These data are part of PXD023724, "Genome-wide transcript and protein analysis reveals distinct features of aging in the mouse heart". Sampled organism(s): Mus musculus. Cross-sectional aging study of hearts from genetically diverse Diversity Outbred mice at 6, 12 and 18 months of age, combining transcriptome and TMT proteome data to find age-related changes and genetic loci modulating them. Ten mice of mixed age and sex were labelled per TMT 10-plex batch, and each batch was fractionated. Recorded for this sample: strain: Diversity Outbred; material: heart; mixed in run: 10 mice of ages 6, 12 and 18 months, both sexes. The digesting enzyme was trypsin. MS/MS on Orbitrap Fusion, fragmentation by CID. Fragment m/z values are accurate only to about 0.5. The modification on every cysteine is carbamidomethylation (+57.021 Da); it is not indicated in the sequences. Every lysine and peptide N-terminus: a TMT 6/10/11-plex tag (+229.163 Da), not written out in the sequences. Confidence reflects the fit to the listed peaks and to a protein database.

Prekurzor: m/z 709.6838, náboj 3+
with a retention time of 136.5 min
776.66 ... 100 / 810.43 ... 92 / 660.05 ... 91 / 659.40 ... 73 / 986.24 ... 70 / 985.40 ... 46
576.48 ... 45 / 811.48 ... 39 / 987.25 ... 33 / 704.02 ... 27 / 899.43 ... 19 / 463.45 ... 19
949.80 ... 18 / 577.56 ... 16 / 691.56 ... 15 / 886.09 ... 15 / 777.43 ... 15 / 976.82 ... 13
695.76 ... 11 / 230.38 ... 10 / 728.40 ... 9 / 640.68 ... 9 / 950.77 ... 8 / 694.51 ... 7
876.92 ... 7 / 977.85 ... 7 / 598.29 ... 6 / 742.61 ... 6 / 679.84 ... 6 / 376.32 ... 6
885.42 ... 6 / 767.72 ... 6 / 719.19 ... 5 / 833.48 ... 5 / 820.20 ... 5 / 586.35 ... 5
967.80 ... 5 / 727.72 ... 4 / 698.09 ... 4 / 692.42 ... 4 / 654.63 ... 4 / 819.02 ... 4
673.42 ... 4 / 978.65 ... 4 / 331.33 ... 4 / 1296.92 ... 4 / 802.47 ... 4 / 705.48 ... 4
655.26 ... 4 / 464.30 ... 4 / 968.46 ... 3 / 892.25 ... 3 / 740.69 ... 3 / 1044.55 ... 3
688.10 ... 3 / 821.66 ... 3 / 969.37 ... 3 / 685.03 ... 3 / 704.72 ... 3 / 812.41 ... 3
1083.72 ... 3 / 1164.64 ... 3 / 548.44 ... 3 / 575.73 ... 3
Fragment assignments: 376.32 -> y1+ +K, 463.45 -> y2+ +S, 576.48 -> y3+ +I, 691.56 -> y4+ +D, 1083.72 -> y8+, 659.40 -> y10++ +FS, 819.02 -> y13++ +GFD, 331.33 -> b1+ +T, 548.44 -> b3+ +CG, 810.43 -> b5+ +FD, 1044.55 -> b7+ +FS, 776.66 -> b12++, 704.02 -> p-H2O+++, 464.30 -> y2+ M+1, 577.56 -> y3+ M+1, 692.42 -> y4+ M+1, 811.48 -> b5+ M+1
Assignment: TCGFDFSGALEDISK with a sodium ion in place of a proton (+21.982 Da); the site is not settled (prob. 0.90)
Species: Mus musculus | Precursor neutral mass: 2126.030 Da